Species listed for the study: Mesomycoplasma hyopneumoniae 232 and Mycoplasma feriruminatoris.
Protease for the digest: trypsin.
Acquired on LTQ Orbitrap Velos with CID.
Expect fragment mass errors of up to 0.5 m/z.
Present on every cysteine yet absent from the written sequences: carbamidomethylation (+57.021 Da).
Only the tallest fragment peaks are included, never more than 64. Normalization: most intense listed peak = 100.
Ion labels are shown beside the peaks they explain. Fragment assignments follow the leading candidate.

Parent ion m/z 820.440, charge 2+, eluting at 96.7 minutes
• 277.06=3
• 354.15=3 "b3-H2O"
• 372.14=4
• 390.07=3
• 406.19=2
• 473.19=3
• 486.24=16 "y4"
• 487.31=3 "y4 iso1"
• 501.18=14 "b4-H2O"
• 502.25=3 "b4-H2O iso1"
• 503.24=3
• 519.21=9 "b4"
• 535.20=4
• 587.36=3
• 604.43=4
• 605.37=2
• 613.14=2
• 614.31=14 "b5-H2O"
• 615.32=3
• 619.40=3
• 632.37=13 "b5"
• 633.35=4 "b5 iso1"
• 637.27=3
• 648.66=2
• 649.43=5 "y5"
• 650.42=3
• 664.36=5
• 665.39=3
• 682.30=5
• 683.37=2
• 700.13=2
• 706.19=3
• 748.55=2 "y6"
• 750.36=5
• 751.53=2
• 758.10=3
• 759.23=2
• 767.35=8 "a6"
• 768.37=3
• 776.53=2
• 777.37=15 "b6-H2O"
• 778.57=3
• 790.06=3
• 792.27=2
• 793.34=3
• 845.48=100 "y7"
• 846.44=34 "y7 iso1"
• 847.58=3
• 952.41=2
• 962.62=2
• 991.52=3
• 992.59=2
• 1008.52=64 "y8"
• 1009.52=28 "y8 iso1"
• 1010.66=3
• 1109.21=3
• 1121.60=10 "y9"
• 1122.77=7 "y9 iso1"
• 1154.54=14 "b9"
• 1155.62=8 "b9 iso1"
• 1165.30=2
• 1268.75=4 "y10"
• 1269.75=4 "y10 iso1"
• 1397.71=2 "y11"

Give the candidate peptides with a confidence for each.
EIEFLYPVYPEIK
Confidence: confident

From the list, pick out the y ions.
y4, y5, y6, y7, y8, y9, y10 and y11.

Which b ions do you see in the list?
b4, b5 and b9.

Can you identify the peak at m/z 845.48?
The peak at m/z 845.48 is the ion y7, which here means the last 7 residues (PVYPEIK), charge 1+.

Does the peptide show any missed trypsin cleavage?
No.